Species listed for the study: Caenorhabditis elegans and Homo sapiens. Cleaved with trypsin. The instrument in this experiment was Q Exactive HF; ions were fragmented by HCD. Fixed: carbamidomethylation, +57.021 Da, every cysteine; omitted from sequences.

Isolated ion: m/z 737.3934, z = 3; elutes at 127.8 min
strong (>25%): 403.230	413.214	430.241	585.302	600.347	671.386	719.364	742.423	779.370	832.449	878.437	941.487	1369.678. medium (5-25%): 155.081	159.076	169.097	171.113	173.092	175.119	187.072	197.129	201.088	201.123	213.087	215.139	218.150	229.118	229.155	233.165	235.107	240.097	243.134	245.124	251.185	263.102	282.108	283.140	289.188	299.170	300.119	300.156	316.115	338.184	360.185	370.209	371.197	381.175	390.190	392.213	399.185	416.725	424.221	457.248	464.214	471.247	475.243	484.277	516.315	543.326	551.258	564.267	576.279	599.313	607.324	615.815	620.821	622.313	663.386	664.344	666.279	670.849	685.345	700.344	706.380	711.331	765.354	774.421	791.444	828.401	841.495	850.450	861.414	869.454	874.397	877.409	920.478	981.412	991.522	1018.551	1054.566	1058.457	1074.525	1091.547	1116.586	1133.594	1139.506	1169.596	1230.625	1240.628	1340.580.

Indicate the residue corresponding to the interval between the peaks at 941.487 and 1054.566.
The spacing of 113.079 matches leucine or isoleucine (L/I), whose residue mass is 113.084.

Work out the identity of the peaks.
{"175.119": "y_1 +R", "430.241": "y_4 +PAS", "543.326": "y_5 +I", "600.347": "y_6 +G", "671.386": "y_7 +A", "742.423": "y_8 +A", "841.495": "y_9 +V", "173.092": "b_2 +AT", "464.214": "b_4 +QY", "700.344": "b_6 +VH", "828.401": "b_7 +Q", "941.487": "b_8 +L", "471.247": "b_8(2+)", "1054.566": "b_9 +I", "1169.596": "b_10 +D", "585.302": "b_10(2+)", "1240.628": "b_11 +A", "620.821": "b_11(2+)", "1369.678": "b_12 +E", "685.345": "b_12(2+)", "245.124": "y_2-17", "413.214": "y_4-17", "155.081": "b_2-18", "283.140": "b_3-18", "159.076": "AS internal", "169.097": "PA internal", "187.072": "DA internal", "201.088": "AE internal", "201.123": "ID-28 internal", "229.118": "ID internal", "299.170": "VAAG internal", "316.115": "DAE internal"}

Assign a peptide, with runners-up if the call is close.
ATQYVHQLIDAEVAAGIPASR (99%)
Another precursor seems to contribute: LGEHNIDVLEGNEQFINAAK/3 at m/z 737.71, with b_2 171.113, y_2 218.150, y_3 289.188, b_3 300.156, y_4 403.230, y_5 516.315, b_5 551.258, y_6 663.386, b_6 664.344, b_7 779.370, y_7 791.444, b_8 878.437, b_9 991.522, y_10 1091.547